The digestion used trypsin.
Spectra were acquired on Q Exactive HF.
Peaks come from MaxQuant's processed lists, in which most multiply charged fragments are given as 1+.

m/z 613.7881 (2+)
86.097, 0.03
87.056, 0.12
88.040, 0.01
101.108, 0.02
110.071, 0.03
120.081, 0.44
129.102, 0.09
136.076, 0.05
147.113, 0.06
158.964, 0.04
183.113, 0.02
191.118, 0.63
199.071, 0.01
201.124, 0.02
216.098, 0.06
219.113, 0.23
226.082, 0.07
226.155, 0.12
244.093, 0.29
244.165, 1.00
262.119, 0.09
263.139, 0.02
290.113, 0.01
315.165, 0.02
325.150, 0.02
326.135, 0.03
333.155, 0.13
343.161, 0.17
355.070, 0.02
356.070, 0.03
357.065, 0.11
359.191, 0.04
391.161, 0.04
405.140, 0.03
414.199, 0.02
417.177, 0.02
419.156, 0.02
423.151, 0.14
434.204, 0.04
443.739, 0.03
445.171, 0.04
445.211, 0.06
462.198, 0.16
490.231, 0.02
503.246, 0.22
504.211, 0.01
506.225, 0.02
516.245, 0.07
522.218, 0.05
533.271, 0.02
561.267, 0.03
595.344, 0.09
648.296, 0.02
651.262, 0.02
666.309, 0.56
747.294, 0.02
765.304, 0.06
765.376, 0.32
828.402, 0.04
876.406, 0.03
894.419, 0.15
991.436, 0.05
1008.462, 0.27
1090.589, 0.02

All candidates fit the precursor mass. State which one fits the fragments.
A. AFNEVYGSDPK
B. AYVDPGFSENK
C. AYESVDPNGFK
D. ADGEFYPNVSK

A, sequence AFNEVYGSDPK. Matched b and y ions per candidate: 12 for A, 1 for B, 2 for C and 2 for D.

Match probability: 99%
Fragment annotation:
* 87.056 = immonium N
* 88.040 = immonium D
* 101.108 = immonium K
* 120.081 = immonium F
* 129.102 = y1-H2O
* 136.076 = immonium Y
* 147.113 = y1
* 191.118 = a2
* 216.098 = internal NE-CO
* 219.113 = b2
* 226.082 = internal NE-H2O
* 226.155 = y2-H2O
* 244.093 = internal NE
* 244.165 = y2
* 262.119 = internal FN
* 263.139 = internal VY
* 325.150 = internal NEV-H2O
* 333.155 = b3
* 343.161 = internal NEV
* 359.191 = y3
* 391.161 = internal FNE
* 423.151 = internal YGSD
* 434.204 = a4
* 445.171 = b4-NH3
* 462.198 = b4
* 490.231 = internal FNEV
* 503.246 = y5
* 506.225 = internal NEVY
* 533.271 = a5
* 561.267 = b5
* 648.296 = y6-H2O
* 666.309 = y6
* 765.376 = y7
* 876.406 = y8-H2O
* 894.419 = y8
* 991.436 = y9-NH3
* 1008.462 = y9